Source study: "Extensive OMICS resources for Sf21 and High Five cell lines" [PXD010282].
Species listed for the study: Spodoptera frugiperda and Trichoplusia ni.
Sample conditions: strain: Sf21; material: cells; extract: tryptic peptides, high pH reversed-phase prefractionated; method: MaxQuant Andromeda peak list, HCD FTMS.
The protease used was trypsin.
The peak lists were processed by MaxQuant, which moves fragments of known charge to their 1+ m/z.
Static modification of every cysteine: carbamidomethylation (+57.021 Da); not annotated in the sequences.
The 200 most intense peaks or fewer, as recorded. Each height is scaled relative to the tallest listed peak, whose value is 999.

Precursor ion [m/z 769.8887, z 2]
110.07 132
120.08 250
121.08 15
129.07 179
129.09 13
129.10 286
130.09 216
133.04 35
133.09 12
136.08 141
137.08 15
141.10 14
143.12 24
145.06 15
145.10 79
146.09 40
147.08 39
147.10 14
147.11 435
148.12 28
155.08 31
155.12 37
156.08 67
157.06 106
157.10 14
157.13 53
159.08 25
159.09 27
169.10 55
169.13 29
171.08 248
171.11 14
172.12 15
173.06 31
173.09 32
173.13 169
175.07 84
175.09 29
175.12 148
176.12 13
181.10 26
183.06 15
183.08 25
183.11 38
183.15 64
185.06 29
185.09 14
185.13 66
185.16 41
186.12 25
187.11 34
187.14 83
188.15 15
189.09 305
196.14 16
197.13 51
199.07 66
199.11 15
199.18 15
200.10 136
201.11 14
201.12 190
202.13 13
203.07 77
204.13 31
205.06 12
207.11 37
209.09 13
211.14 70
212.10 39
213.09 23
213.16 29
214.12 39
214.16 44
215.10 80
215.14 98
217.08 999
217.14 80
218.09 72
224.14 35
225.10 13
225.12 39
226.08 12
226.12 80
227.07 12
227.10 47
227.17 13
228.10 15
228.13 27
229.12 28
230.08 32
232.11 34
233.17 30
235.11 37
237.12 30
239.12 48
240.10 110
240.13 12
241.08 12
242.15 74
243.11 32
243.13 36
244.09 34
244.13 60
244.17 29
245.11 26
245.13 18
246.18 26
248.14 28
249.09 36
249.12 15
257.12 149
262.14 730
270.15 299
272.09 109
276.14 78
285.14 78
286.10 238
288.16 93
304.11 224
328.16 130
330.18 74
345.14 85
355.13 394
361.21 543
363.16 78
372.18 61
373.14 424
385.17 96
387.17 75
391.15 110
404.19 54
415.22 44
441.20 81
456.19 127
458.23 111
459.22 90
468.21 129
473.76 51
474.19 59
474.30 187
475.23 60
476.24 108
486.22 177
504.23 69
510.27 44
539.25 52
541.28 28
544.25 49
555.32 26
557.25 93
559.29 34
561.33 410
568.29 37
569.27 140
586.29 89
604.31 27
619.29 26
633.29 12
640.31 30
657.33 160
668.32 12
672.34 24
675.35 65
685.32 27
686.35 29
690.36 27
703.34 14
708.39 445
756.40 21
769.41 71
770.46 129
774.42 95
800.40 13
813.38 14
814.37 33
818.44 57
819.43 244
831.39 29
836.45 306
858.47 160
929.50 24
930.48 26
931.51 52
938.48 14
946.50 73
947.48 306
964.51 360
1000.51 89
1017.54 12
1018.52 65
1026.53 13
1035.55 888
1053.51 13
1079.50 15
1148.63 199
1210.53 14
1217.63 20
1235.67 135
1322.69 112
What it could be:
1) TDSSLAQQFSIVDK (99%)
Chemical formula: C66H107N17O25
Calculated mass: 1537.7624 Da
Share of listed intensity explained: 63%
Cleavages seen: 12 of 13
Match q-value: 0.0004
Residues whose order the peaks leave open: T1-D2
Fragment assignments: 120.08: F immonium; 121.08: F immonium+i; 129.10: y1-18; 130.09: y1-17; 147.08: internal SS-28; 147.11: y1; 148.12: y1+i; 157.06: internal SS-18; 157.13: internal LA-28; 173.13: internal SL-28; 175.07: internal SS; 183.11: internal SL-18; 185.06: internal DS-18; 185.13: internal LA; 185.16: internal IV-28; 187.11: internal VD-28; 189.09: a2; 199.07: b2-18; 200.10: internal AQ; 201.11: internal AQ+i; 201.12: internal SL; 202.13: internal SL+i; 203.07: internal DS; 207.11: internal FS-28; 213.16: internal IV; 215.10: internal VD; 217.08: b2; 218.09: b2+i; 235.11: internal FS; 244.13: y2-18; 245.11: y2-17; 245.13: y2-18+i; 248.14: internal QF-28; 257.12: internal QQ; 262.14: y2; 270.15: internal SSL-18; 276.14: internal QF; 286.10: b3-18; 288.16: internal SSL; 304.11: b3; 328.16: internal AQQ; 361.21: y3; 363.16: internal QFS; 373.14: b4-18; 391.15: b4; 404.19: internal QQF; 473.76: y8-18(2+); 474.30: y4; 486.22: b5-18; 504.23: b5; 557.25: b6-18; 561.33: y5; 685.32: b7-18; 708.39: y6; 813.38: b8-18; 818.44: y7-18; 819.43: y7-17; 831.39: b8; 836.45: y7; 946.50: y8-18; 947.48: y8-17; 964.51: y8; 1017.54: y9-18; 1018.52: y9-17; 1035.55: y9; 1148.63: y10; 1235.67: y11; 1322.69: y12